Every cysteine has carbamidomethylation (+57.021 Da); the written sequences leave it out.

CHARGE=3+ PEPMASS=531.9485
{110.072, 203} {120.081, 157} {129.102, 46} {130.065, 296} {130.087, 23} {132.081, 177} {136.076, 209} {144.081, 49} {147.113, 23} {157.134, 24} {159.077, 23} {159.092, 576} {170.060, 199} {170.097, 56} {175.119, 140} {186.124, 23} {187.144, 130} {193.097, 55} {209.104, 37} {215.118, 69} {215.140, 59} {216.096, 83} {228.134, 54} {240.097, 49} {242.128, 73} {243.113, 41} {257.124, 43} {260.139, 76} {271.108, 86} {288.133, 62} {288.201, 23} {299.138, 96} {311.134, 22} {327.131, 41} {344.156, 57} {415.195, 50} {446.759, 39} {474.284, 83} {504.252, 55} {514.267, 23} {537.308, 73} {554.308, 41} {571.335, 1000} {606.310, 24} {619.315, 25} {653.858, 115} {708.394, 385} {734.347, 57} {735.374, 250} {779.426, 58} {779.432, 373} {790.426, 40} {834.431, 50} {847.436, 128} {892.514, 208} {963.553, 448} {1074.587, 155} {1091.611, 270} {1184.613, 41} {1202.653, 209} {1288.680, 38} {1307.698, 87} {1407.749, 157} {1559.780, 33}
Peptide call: WTSQQALAHPWLR
Confidence in the match: firm
Modified residues: none
Precursor error: +1.6 ppm
Bond coverage: 11 of 12
From protein: calcium/calmodulin-dependent protein kinase (SMACR_04619, A0A8S9A796)
Measured neutral mass: 1592.824 Da
Residues the ladder does not order: S3-Q4
Fragment annotation:
immonium H	110.072
immonium W	159.092
y1	175.119
internal-AH	209.104
internal-SQ	216.096
internal-QQ	257.124
a2	260.139
b2	288.133
y2	288.201
internal-SQQ	344.156
internal-SQQA	415.195
y7²⁺	446.759
y3	474.284
y4-NH3	554.308
y4	571.335
y11²⁺	653.858
y5	708.394
y6	779.432
y7	892.514
y8	963.553
y9-NH3	1074.587
y9	1091.611
y10-NH3	1202.653
y11-H2O	1288.680
y12	1407.749

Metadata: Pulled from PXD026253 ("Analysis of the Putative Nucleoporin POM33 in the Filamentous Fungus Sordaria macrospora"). The material is from Sordaria macrospora. Conditions of this sample: material: mycelium; medium: biomalt maize medium (BMM), liquid; time: 3 days growth; extract: anti-TagRFP-T pulldown, in-gel tryptic digest. Protease used: trypsin. Instrument = Q Exactive HF. The software merged each recognised isotope cluster into one peak at charge 1.